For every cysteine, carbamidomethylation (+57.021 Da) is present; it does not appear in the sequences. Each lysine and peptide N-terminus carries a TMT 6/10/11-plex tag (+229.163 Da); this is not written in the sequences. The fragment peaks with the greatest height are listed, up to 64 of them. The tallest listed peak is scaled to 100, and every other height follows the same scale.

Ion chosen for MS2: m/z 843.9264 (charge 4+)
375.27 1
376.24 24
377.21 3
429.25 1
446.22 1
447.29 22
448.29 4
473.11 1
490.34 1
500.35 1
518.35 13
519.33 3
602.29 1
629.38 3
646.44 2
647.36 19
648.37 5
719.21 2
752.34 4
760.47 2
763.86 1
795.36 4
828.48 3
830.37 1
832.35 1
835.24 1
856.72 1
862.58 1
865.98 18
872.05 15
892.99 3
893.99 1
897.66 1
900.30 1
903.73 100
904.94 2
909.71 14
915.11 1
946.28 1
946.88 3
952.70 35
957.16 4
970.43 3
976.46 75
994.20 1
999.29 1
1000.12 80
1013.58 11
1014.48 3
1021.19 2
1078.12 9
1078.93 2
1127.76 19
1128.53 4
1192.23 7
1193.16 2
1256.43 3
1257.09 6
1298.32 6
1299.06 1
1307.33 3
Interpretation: SFPSYYTSHVQEEQIEVEETIEAAK
Conf.: confident
Modified residues: only the fixed ones
Intensity explained: 29%
Bonds covered: 14 of 24
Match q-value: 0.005
Neutral mass: 3371.676 Da
Stretches of unproven order: S1-S4, Y5-E12
Identified fragments: y1 376.24, y1+i 377.21, y2 447.29, y2+i 448.29, y3 518.35, y3+i 519.33, y4-H2O 629.38, y4 647.36, b4 648.37, y5 760.47, b12²⁺ 828.48, b13²⁺ 892.99, b14²⁺ 957.16, b15²⁺ 1013.58, b16²⁺ 1078.12, b17²⁺ 1127.76, b18²⁺ 1192.23, b19²⁺ 1257.09, b20²⁺ 1307.33

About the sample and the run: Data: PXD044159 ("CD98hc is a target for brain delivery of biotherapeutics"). The biological source of the sample is Homo sapiens. The digest was prepared with trypsin. Setup: Orbitrap Fusion, CID. MS2 resolution: low (0.5 m/z tolerance).